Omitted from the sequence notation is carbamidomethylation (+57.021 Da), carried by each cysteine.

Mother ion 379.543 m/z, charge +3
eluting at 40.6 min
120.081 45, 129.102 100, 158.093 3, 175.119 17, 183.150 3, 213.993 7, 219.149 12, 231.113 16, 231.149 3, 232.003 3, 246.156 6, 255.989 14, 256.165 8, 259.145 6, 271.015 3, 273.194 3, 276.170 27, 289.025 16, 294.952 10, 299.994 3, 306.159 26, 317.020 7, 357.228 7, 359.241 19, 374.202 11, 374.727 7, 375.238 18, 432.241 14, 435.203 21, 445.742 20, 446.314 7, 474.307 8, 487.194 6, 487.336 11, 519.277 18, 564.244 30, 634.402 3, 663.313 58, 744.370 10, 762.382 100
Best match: VFKVVEEMR (0.99)
Formula: C51H85N13O14S | Calculated monoisotopic mass: 1135.6060 Da | Bond coverage: 8 of 8 | Source protein: Acidic fibroblast growth factor intracellular-binding protein (FIBP, O43427) | Protein positions: 144-152 | Order not fixed by the main ion series: none
Peaks accounted for:
120.081 45 = imm(F), 129.102 100 = n/a, 158.093 3 = y1-17, 175.119 17 = y1, 183.150 3 = n/a, 213.993 7 = n/a, 219.149 12 = a2, 231.113 16 = n/a, 231.149 3 = n/a, 232.003 3 = n/a, 246.156 6 = n/a, 255.989 14 = n/a, 256.165 8 = n/a, 259.145 6 = n/a, 271.015 3 = n/a, 273.194 3 = n/a, 276.170 27 = int(FK), 289.025 16 = n/a, 294.952 10 = n/a, 299.994 3 = n/a, 306.159 26 = y2, 317.020 7 = n/a, 357.228 7 = b3-18, 359.241 19 = n/a, 374.202 11 = n/a, 374.727 7 = n/a, 375.238 18 = b3, 432.241 14 = n/a, 435.203 21 = y3, 445.742 20 = y7(2+), 446.314 7 = a4, 474.307 8 = b4, 487.194 6 = n/a, 487.336 11 = n/a, 519.277 18 = y8(2+), 564.244 30 = y4, 634.402 3 = n/a, 663.313 58 = y5, 744.370 10 = y6-18, 762.382 100 = y6

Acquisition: The sample is from Homo sapiens. Digested with trypsin. The fragmentation method was HCD.